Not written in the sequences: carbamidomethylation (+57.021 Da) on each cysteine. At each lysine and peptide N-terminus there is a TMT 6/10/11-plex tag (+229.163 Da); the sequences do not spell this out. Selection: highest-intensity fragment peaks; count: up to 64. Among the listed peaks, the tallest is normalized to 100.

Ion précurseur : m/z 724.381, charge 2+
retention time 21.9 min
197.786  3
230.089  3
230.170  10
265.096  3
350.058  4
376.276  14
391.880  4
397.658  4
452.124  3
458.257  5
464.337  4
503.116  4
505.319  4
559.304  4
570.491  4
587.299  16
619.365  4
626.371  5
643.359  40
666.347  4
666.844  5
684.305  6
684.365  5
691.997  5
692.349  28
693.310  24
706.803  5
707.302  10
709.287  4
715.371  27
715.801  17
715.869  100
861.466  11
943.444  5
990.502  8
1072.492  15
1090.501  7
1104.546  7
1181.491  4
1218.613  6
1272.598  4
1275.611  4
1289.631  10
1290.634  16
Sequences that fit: {"NNEQNNEK": "99%"}
Modified residues: only the fixed ones
Chemical formula: C53[13C]8H100N16[15N]2O22
Backbone bonds with an ion: 6 of 7
Source protein: Adenylyl cyclase beta (PF3D7_0802600, C0H4R1)
Measured neutral mass: 1446.747 Da
Order taken from the database: Q4-N5
Fragment assignments:
197.786  3 ?
230.089  3 ?
230.170  10 cleaved tag
265.096  3 ?
350.058  4 ?
376.276  14 y1+
391.880  4 ?
397.658  4 ?
452.124  3 ?
458.257  5 b2+
464.337  4 ?
503.116  4 ?
505.319  4 y2+
559.304  4 a3+
570.491  4 ?
587.299  16 b3+
619.365  4 y3+
626.371  5 ?
643.359  40 ?
666.347  4 ?
666.844  5 ?
684.305  6 ?
684.365  5 ?
691.997  5 ?
692.349  28 ?
693.310  24 ?
706.803  5 ?
707.302  10 ?
709.287  4 ?
715.371  27 ?
715.801  17 ?
715.869  100 precursor-NH3++
861.466  11 y5+
943.444  5 b6+
990.502  8 y6+
1072.492  15 b7+
1090.501  7 ?
1104.546  7 y7+
1181.491  4 ?
1218.613  6 ?
1272.598  4 ?
1275.611  4 ?
1289.631  10 ?
1290.634  16 ?

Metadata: Species sampled: Plasmodium falciparum 3D7. The sample: strain: 3D7 DiCre PP7-HA:loxP; material: schizonts (saponin-lysed parasite pellet); medium: RPMI 1640 with Albumax II in human erythrocytes; extract: SMOAC phosphopeptide enrichment, basic reversed-phase fractionation; tmt channels: vehicle (DMSO) vs rapamycin-induced PP7 disruption, 5 each; fraction: fraction 4. Proteins were subjected to digestion with trypsin. Spectra were recorded on Orbitrap Eclipse using CID fragmentation.